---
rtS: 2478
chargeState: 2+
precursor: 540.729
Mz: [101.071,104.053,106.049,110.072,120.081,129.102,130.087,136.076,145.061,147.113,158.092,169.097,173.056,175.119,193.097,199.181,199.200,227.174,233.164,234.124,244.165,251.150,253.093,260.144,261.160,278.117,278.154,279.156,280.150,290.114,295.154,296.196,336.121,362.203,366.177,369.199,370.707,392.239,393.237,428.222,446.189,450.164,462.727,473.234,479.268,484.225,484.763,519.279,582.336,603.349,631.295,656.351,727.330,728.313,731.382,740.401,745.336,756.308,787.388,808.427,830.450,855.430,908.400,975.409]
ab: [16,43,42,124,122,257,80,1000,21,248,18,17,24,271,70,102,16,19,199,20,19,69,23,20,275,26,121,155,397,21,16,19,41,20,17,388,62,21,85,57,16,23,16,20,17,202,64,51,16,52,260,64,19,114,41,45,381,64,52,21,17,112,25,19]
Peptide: DGYNFDGHR, probability 99%
Modified residues: none
Observed mass: 1079.443 Da
Stretches of unproven order: D1-G2, G7-H8
Fragment ions: immonium H (110.072) | immonium F (120.081) | immonium Y (136.076) | a(2)+ (145.061) | y(1)-NH3+ (158.092) | b(2)+ (173.056) | y(1)+ (175.119) | y(2)-NH3+ (295.154) | b(3)+ (336.121) | y(3)+ (369.199) | y(7)-NH3++ (446.189) | b(4)+ (450.164) | y(4)+ (484.225) | y(5)+ (631.295) | y(6)-H2O+ (727.330) | y(6)-NH3+ (728.313) | y(6)+ (745.336) | y(7)+ (908.400)

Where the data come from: For digestion, trypsin was used. What were the spectra measured on? Q Exactive.